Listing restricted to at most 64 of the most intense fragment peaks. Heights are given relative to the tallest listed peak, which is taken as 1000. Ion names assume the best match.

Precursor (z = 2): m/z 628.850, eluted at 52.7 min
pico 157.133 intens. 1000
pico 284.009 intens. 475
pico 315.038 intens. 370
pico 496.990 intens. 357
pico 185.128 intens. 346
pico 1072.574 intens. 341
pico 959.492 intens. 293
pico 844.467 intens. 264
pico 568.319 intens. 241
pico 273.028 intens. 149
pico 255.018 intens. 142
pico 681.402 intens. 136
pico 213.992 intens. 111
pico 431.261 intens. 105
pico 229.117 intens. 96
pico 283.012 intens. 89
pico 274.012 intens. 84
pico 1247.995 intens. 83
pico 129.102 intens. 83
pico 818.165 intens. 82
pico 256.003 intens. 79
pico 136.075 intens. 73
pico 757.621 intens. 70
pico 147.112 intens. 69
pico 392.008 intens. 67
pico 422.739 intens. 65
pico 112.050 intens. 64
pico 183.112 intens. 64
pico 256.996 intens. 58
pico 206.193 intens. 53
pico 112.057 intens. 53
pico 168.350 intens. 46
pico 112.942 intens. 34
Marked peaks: y1-H2O = 129.10; Imm-Y = 136.08; y1 = 147.11; a2 = 157.13; b2 = 185.13; int LD = 229.12; y7²⁺ = 422.74; y4 = 431.26; y5 = 568.32; y6 = 681.40; y7 = 844.47; y8 = 959.49; y9 = 1072.57
Best match: AILDYIHNGLK (confident)
Modified residues: none; Elemental formula: C58H93N15O16; Theoretical neutral mass: 1255.6925 Da; Cleavages seen: 7 of 10; From protein: Ubiquitin carboxyl-terminal hydrolase 38 (USP38, Q8NB14); Taxon: Homo sapiens; Measured neutral mass: 1255.685 Da

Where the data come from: In terms of species, the sample is from Homo sapiens. The fragments were produced by HCD.